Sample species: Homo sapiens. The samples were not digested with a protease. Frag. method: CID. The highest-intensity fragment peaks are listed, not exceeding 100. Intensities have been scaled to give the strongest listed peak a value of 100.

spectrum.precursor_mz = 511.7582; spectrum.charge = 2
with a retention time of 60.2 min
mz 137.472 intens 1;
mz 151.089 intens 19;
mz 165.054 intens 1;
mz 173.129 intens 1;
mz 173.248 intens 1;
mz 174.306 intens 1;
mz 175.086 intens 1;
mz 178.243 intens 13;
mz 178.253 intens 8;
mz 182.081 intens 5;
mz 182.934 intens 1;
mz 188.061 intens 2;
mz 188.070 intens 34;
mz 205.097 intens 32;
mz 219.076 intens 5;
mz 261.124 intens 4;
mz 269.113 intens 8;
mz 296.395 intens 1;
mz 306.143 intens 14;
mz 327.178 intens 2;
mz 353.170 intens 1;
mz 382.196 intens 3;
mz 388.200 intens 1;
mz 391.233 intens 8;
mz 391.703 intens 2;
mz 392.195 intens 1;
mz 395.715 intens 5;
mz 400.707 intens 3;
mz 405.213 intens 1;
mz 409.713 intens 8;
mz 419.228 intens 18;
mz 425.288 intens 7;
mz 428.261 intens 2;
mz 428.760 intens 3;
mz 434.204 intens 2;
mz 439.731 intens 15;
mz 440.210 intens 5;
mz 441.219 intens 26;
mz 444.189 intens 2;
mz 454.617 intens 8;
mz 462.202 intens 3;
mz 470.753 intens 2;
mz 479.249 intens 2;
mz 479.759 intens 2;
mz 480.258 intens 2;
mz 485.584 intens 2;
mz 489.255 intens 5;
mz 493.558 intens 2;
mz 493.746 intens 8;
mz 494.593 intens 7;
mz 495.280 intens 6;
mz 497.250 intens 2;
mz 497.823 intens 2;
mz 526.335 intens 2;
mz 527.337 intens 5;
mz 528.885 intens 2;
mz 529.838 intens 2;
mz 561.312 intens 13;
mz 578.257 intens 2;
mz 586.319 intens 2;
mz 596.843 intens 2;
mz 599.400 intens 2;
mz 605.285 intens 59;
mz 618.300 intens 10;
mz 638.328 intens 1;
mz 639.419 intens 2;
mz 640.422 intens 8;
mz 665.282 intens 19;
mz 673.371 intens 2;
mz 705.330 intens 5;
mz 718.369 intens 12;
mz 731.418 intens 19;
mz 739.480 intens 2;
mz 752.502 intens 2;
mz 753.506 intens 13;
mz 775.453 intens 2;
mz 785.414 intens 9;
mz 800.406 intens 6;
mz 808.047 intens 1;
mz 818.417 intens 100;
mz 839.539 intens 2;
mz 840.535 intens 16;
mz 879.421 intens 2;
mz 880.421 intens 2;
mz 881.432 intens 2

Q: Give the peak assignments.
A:
  205.097 y1
  353.170 b7^2
  400.707 b8-18^2
  405.213 y3
  409.713 b8^2
  434.204 a5
  439.731 y7^2
  444.189 b5-18
  462.202 b5
  479.759 precursor-64^2
  480.258 precursor-64^2 13C
  561.312 y4
  618.300 b6
  705.330 b7
  731.418 y6
  800.406 b8-18
  818.417 b8

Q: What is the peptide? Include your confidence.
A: GSM(ox)GLRSLW
Certainty: almost certain, 99%
Looks chimeric with: KVANIILSY (2+), giving y1 182.081, y2 269.113, y3 382.196, y4 495.280, b5 526.335, b6 639.419, b7 752.502, b8 839.539